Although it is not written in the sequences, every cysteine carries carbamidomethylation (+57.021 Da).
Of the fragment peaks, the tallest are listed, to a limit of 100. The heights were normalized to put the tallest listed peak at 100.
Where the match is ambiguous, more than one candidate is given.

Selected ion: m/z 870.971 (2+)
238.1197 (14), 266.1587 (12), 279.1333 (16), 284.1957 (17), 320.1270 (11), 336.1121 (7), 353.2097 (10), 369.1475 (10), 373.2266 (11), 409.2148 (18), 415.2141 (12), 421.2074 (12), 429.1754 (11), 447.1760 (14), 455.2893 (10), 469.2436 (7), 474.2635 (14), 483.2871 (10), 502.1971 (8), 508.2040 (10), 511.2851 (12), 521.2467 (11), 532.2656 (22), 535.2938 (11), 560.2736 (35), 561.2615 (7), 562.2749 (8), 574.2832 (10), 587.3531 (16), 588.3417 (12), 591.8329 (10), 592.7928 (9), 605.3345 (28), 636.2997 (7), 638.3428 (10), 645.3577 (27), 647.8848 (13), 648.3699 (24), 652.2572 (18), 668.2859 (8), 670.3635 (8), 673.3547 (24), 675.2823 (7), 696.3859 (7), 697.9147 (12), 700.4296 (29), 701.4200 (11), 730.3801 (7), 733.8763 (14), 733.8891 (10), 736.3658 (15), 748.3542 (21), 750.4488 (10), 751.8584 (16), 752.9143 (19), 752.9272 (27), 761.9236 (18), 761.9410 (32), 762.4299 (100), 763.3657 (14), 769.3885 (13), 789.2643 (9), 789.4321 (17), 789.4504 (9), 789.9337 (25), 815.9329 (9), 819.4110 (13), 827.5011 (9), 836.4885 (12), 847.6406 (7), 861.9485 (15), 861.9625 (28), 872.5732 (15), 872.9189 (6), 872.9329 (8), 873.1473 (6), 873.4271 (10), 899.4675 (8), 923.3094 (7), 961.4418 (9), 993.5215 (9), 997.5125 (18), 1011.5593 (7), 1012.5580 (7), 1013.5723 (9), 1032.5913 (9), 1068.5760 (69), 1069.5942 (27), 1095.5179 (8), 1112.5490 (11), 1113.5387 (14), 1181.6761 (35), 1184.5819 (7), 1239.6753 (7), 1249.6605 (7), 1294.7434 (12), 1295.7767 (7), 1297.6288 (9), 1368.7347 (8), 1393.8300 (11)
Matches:
- W[Dioxidation]EVLIGSSHILTPTR - highly likely
PTMs: dioxidation on W1; Chemical formula: C78H125N21O24; Calculated mass: 1739.9206 Da; Intensity explained: 31%; Bonds covered: 10 of 14; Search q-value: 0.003; Protein: Syntaxin-binding protein 2 (STXBP2, Q15833); Location: 561-575; Organism: Homo sapiens; Observed mass: 1739.927 Da
Matched peaks: [(284.1957, "int(LIG)"), (320.1270, "a2"), (373.2266, "y3"), (429.1754, "b3-H2O"), (455.2893, "int(EVLI)"), (474.2635, "y4"), (521.2467, "b9(2+)"), (560.2736, "b4"), (587.3531, "y5"), (647.8848, "y12(2+)"), (673.3547, "b5"), (700.4296, "y6"), (730.3801, "b6"), (752.9272, "y14-H2O(2+)"), (761.9410, "y14(2+)"), (861.9625, "parent-H2O(2+)"), (1011.5593, "y9"), (1012.5580, "y9 isotope"), (1068.5760, "y10"), (1181.6761, "y11"), (1249.6605, "b11-H2O"), (1294.7434, "y12"), (1368.7347, "b12"), (1393.8300, "y13")]

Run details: Sample origin: Homo sapiens. The sample: material: esophagogastric junction tissue. Proteolysis was carried out with trypsin. Spectra were acquired on autoflex.